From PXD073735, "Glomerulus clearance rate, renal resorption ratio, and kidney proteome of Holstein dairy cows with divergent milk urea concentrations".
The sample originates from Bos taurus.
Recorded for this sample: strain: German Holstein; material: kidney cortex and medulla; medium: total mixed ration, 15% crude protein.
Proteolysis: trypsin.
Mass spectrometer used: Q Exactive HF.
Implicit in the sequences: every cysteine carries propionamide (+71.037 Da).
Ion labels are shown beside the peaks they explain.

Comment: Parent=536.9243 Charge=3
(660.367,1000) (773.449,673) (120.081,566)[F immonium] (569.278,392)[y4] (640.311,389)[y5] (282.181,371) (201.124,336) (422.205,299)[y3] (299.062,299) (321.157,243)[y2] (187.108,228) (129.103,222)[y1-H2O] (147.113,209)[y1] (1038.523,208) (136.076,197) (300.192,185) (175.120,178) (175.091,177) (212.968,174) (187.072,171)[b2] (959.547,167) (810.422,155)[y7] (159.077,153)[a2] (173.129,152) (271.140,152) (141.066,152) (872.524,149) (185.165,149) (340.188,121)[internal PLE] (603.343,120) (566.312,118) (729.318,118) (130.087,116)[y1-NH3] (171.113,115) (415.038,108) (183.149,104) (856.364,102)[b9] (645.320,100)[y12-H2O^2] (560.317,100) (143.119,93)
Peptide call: ADDSPLEAGLAFTCK
Chance of being right: 99%
PTMs: only the fixed ones | Monoisotopic mass: 1607.7501 Da | Precursor mass error: +0.6 ppm | Cleavages seen: 8 of 14 | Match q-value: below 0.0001 | From protein: Sarcosine dehydrogenase (SARDH, E1BB28) | Measured neutral mass: 1607.751 Da
Likely interfering peptide: LSVIGEVLSR/2 at m/z 536.82, with y1 at 175.120 | b2 at 201.124 | b3 at 300.192 | y5 at 603.343 | y6 at 660.367 | y7 at 773.449 | y8 at 872.524 | y9 at 959.547